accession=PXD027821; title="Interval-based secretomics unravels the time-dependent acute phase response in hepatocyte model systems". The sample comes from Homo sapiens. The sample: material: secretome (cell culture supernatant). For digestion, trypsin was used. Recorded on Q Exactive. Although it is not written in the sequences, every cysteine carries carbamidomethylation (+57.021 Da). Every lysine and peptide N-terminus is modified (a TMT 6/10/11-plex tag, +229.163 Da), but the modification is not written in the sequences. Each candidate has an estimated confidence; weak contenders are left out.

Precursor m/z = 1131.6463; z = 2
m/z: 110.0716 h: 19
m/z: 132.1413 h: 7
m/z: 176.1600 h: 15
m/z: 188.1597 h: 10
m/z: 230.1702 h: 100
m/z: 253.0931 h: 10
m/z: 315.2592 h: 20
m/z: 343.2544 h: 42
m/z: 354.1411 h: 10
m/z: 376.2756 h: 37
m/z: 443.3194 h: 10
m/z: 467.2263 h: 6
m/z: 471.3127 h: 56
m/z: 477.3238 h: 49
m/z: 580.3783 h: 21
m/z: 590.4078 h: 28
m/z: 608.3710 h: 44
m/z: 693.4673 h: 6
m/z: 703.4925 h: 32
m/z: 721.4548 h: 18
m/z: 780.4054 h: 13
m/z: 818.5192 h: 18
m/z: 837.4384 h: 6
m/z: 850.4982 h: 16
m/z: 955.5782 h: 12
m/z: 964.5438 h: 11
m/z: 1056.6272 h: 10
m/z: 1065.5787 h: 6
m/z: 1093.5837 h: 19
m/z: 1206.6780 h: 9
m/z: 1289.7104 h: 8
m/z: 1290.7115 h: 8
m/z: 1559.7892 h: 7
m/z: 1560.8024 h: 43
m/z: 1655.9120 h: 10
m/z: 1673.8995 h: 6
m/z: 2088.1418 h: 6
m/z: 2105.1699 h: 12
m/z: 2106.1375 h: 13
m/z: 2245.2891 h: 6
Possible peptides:
* LQHLENELTHDIITK (very strong, 99%)
Modifications: only the fixed ones
Formula: C95[13C]8H170N24[15N]2O30
Precursor mass error: -0.2 ppm
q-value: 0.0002
Source protein: Alpha-1-antitrypsin (SERPINA1, P01009)
Protein positions: 284-298
Neutral mass: 2261.278 Da
Annotation:
m/z 376.2756: y(1)+
m/z 477.3238: y(2)+
m/z 590.4078: y(3)+
m/z 703.4925: y(4)+
m/z 818.5192: y(5)+
m/z 955.5782: y(6)+
m/z 1056.6272: y(7)+
m/z 343.2544: b(1)+
m/z 471.3127: b(2)+
m/z 608.3710: b(3)+
m/z 721.4548: b(4)+
m/z 850.4982: b(5)+
m/z 964.5438: b(6)+
m/z 1093.5837: b(7)+
m/z 1206.6780: b(8)+
m/z 1559.7892: b(11)+
m/z 780.4054: b(11)++
m/z 1289.7104: b(9)-H2O+
m/z 315.2592: a(1)+
m/z 443.3194: a(2)+
m/z 580.3783: a(3)+
m/z 253.0931: internal-HD
m/z 354.1411: internal-THD
m/z 467.2263: internal-LTHD
m/z 110.0716: imm H
m/z 230.1702: cleaved tag
m/z 1290.7115: b(9)-H2O+ M+1